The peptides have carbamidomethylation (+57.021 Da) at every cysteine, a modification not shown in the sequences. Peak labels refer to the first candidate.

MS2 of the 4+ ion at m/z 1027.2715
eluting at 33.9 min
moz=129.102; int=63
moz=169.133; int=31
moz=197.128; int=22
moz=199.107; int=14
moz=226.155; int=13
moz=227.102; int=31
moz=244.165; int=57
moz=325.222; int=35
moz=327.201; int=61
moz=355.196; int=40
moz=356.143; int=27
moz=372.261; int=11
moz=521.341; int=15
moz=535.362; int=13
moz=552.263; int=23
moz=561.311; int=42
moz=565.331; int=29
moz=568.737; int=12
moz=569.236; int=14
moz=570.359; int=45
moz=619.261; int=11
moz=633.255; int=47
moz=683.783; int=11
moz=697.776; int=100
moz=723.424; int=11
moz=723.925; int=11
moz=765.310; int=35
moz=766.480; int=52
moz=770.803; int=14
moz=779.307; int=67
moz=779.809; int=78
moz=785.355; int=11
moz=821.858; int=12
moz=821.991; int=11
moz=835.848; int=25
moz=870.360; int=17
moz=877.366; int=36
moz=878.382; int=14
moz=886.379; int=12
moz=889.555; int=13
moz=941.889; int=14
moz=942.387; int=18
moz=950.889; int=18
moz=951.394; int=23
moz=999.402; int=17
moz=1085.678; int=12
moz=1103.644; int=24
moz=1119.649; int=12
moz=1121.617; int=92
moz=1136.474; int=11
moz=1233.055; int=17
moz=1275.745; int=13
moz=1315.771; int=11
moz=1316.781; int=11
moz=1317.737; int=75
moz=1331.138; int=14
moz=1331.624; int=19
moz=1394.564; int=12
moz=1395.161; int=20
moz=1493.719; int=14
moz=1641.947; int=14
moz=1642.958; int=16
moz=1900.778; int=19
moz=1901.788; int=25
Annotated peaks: 244.165 y2 | 372.261 y3 | 570.359 y5 | 766.480 y7 | 1121.617 y10 | 561.311 y10^2 | 1317.737 y12 | 723.424 y13^2 | 1641.947 y15 | 1103.644 y20^2 | 870.360 b6 | 999.402 b7 | 568.737 b8^2 | 633.255 b9^2 | 697.776 b10^2 | 779.307 b11^2 | 835.848 b12^2 | 886.379 b13^2 | 1900.778 b14 | 950.889 b14^2 | 1233.055 b19^2 | 1395.161 b22^2 | 129.102 y1-18 | 226.155 y2-18 | 770.803 b11-17^2 | 877.366 b13-18^2 | 941.889 b14-18^2 | 942.387 b14-17^2 | 169.133 internal PV-28 | 197.128 internal PV | 199.107 internal PT | 227.102 internal EP | 325.222 internal PVK | 327.201 internal PTK | 355.196 internal PEK | 356.143 internal EPE | 521.341 internal PVKPV | 535.362 internal PIPVK | 552.263 internal PVPEE | 565.331 internal PEKPI | 569.236 b8^2 M+1 | 723.925 y13^2 M+1 | 779.809 b11^2 M+1 | 951.394 b14^2 M+1 | 1642.958 y15 M+1 | 1901.788 b14 M+1
Possible identities: {"EYERYEEHEEYITEPEKPIPVKPVPEEPVPTKPK": "99%"}
Elemental formula: C188H285N43O60
Monoisotopic mass: 4105.0572 Da
Mass error: -0.1 ppm
Intensity explained: 86%
Source protein: Titin (TTN, Q8WZ42)
Residues: 10702-10735
Species: Homo sapiens

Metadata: Origin (species): Homo sapiens. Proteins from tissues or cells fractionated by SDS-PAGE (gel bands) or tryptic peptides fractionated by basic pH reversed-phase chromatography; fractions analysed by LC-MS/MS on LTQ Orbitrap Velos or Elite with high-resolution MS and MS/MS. Experimental condition: clinical group: histologically normal; time: fetal; material: heart; extract: basic reversed-phase peptide fractionation; method: basic reversed-phase fractionation, LTQ Orbitrap Elite; fraction: 13. enzyme=trypsin. The peptide ions were fragmented by HCD.